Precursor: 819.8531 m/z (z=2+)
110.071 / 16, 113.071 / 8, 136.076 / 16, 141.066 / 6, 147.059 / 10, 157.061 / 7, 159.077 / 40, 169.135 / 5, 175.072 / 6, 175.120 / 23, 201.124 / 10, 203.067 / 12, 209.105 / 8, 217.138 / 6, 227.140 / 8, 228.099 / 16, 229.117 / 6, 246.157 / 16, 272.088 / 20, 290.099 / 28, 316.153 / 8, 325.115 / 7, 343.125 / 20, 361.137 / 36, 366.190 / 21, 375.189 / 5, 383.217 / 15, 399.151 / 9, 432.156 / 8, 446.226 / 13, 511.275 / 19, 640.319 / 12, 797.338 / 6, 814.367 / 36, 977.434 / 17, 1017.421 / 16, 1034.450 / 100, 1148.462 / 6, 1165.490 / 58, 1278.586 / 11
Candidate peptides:
1. ASSDLMGYC(pam)EQHAR, 0.99
Modified residues: propionamide on C9
Elemental formula: C66H103N21O24S2
Monoisotopic mass: 1637.6926 Da
Mass error: -0.6 ppm
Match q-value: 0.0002
Taxon: Mus musculus
Stretches of unproven order: A1-S2, S3-D4
Annotation: 1034.450 y8, 1165.490 y9, 159.077 b2, 361.137 b4, 814.367 y6, 290.099 internal SSD, 175.120 y1, 366.190 y3-NH3, 343.125 b4-H2O, 272.088 internal SSD-H2O, 511.275 y4, 977.434 y7, 246.157 y2, 1017.421 y8-NH3, 110.071 imm(H), 136.076 imm(Y), 228.099 b3-H2O, 383.217 y3, 203.067 internal SD, 640.319 y5, 1278.586 y10, 201.124 internal DL-CO, 209.105 internal HA, 316.153 internal SDL, 432.156 internal C(pam)EQ, 157.061 internal SS-H2O, 1148.462 y9-NH3, 141.066 b2-H2O, 797.338 y6-NH3, 229.117 internal DL, 175.072 internal SS

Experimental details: The sample was taken from Mus musculus. Conditions of this sample: material: brain myelin; mixed conditions: wild type and FA2H knockout at 6, 13 and 17 months. Digestion protease: trypsin. Data were collected on LTQ Orbitrap Velos. Fragments with a clear isotope pattern were recalculated as singly charged ions.